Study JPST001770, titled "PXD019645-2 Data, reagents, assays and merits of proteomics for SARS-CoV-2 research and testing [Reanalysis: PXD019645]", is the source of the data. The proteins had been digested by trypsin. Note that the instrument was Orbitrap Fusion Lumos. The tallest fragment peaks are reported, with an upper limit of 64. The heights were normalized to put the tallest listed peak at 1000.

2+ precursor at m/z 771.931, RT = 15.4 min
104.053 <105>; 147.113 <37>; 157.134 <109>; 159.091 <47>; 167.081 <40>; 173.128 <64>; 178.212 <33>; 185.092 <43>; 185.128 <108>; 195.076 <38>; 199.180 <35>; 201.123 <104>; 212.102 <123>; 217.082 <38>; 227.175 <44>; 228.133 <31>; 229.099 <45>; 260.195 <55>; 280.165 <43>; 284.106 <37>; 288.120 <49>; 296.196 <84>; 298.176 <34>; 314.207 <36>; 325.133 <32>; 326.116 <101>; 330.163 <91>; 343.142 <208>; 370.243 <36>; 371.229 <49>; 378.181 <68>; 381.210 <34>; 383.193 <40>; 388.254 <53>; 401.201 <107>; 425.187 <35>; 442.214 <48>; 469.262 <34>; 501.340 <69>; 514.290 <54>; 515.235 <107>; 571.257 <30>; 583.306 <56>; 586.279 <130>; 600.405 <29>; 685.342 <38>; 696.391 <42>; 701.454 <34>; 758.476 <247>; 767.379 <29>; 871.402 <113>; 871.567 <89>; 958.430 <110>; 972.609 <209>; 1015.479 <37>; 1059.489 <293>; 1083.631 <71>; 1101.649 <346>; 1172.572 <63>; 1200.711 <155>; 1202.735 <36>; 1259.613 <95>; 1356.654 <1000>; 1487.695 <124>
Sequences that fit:
  NPMVETLGTVLQLK | 0.99
Modifications: none; Chemical formula: C68H119N17O21S; Calculated mass: 1541.8487 Da; Cleavages seen: 12 of 13; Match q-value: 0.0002; Measured neutral mass: 1541.847 Da; Residues whose order the peaks leave open: N1-P2
Matched peaks: 104.053: imm(M), 147.113: y1, 195.076: b2-NH3, 212.102: b2, 260.195: y2, 296.196: int TVL-H2O, 314.207: int TVL, 325.133: b3-H2O, 326.116: b3-NH3, 330.163: int VET, 343.142: b3, 370.243: y3-H2O, 371.229: y3-NH3, 388.254: y3, 401.201: int ETLG, 425.187: b4-NH3, 442.214: b4, 501.340: y4, 571.257: b5, 600.405: y5, 701.454: y6, 758.476: y7, 767.379: b7-H2O, 871.567: y8, 972.609: y9, 1083.631: y10-H2O, 1101.649: y10, 1200.711: y11